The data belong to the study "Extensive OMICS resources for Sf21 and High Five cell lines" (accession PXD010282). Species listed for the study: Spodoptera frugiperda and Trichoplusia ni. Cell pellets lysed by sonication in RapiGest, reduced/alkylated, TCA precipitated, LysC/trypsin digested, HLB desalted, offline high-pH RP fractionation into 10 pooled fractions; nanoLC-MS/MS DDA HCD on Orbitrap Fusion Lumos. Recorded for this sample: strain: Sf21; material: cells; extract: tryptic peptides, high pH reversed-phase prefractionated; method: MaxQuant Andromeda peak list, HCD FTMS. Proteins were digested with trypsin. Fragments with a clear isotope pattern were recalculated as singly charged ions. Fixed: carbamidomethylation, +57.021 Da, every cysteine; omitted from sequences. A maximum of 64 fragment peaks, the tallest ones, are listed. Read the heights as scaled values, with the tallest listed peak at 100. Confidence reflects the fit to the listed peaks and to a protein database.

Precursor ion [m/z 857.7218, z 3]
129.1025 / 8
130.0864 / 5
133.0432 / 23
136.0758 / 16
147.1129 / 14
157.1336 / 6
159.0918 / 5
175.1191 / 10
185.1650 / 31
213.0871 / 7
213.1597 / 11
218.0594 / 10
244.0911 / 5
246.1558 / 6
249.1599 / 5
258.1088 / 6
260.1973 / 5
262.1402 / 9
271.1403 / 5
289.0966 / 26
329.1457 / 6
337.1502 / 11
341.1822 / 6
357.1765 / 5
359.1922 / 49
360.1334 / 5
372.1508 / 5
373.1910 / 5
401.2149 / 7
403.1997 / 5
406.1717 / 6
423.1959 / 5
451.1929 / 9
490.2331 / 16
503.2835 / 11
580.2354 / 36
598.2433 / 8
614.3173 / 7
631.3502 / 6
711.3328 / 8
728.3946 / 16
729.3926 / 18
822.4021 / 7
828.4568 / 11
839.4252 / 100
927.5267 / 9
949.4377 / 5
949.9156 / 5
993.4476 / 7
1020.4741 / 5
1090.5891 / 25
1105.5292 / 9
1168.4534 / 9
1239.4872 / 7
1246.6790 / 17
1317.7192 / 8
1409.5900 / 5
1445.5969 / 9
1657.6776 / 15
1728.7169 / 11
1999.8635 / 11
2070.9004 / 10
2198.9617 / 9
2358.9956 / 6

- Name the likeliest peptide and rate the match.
  - VLCGAATGIAPDDREYYNDMPDK, probability 0.99

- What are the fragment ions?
  147.1129 is y1 | 262.1402 is y2 | 359.1922 is y3 | 490.2331 is y4 | 1445.5969 is y11 | 1657.6776 is y13 | 1728.7169 is y14 | 949.9156 is y16²⁺ | 1999.8635 is y17 | 2070.9004 is y18 | 2198.9617 is y20 | 2358.9956 is y21 | 213.1597 is b2 | 373.1910 is b3 | 129.1025 is y1-H2O | 130.0864 is y1-NH3 | 341.1822 is y3-H2O | 185.1650 is a2 | 289.0966 is CGA internal | 360.1334 is CGAA internal | 133.0432 is imm. C(cam) | 136.0758 is imm. Y

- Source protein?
  SHC-transforming protein 1 (LOC118273746, A0A9R0DYA2, Spodoptera frugiperda), residues 196 to 218; it is shared, with other genes numbering 1.